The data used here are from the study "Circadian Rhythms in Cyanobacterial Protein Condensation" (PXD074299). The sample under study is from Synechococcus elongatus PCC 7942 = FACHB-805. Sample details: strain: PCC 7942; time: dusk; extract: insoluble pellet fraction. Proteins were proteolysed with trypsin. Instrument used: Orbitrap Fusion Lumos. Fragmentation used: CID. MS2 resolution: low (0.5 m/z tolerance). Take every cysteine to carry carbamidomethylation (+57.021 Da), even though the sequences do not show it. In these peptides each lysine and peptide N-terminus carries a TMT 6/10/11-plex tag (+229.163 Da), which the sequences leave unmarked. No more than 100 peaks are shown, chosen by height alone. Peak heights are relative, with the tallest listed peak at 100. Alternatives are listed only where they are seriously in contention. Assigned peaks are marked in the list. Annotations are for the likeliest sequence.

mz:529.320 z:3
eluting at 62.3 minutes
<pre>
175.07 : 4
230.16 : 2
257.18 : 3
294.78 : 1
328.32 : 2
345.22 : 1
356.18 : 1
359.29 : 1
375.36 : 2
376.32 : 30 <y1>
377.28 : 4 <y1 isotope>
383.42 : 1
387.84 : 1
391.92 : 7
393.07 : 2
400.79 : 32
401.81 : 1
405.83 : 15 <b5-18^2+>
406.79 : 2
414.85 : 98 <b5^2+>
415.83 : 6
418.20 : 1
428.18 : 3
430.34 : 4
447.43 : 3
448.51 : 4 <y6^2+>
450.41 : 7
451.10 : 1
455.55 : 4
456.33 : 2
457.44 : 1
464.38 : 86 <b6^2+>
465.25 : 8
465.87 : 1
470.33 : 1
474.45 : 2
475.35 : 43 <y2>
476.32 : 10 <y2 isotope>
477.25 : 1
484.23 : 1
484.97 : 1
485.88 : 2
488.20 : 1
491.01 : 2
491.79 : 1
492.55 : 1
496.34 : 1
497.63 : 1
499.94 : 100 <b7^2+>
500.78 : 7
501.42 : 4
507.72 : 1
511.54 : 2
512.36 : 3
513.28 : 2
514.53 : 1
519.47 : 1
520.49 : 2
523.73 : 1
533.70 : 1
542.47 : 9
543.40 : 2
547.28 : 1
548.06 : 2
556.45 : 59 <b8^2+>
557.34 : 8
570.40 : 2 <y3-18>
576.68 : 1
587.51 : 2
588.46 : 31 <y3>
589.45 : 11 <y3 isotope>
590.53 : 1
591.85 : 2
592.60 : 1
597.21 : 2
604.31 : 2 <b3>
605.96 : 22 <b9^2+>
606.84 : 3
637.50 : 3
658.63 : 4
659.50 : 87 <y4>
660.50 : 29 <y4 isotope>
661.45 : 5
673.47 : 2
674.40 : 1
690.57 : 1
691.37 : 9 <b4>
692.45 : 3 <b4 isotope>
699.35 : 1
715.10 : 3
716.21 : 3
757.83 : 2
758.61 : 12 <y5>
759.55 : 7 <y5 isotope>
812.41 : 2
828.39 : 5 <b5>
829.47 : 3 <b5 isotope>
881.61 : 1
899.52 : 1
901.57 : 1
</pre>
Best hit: YPNSHVALVK
Estimated confidence: high
Chemical formula: C68[13C]8H122N16[15N]2O18; Theoretical neutral mass: 1584.9394 Da; Explained intensity: 76%; Backbone bonds with an ion: 7 of 9; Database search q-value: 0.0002; Protein match: Bicarbonate transport ATP-binding protein CmpC (cmpC, Q55107); Observed mass: 1584.938 Da; Order taken from the database: Y1-N3